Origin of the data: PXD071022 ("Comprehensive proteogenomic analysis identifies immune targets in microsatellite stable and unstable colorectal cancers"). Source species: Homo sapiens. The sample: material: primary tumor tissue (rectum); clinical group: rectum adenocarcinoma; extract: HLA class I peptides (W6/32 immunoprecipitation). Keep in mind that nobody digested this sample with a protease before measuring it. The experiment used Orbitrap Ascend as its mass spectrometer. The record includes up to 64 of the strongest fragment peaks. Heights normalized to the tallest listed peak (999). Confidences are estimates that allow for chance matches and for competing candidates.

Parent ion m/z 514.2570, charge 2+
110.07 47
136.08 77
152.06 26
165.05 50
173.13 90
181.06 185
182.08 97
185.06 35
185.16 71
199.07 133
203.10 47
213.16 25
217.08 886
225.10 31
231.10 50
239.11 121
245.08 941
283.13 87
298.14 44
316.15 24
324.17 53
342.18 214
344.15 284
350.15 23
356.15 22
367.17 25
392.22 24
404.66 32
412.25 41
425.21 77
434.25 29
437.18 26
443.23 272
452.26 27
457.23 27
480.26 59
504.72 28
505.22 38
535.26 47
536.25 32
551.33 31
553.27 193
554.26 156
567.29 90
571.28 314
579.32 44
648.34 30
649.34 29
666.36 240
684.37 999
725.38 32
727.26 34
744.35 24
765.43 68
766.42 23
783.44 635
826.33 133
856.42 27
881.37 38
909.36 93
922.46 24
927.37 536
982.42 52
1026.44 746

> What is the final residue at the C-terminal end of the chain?
Valine, symbol V.

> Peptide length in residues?
9 amino acid residues.

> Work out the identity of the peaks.
* 342.18 = y3
* 443.23 = y4
* 571.28 = y5
* 684.37 = y6
* 783.44 = y7
* 392.22 = y7(2+)
* 245.08 = b2
* 344.15 = b3
* 457.23 = b4
* 324.17 = y3-H2O
* 425.21 = y4-H2O
* 553.27 = y5-H2O
* 554.26 = y5-NH3
* 666.36 = y6-H2O
* 765.43 = y7-H2O
* 217.08 = a2
* 316.15 = a3
* 185.16 = int(VL-CO)
* 213.16 = int(VL)
* 225.10 = int(HS)
* 239.11 = int(TH)
* 367.17 = int(QTH)
* 480.26 = int(LQTH)
* 110.07 = immonium H

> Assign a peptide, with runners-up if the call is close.
DEVLQTHSV (99%)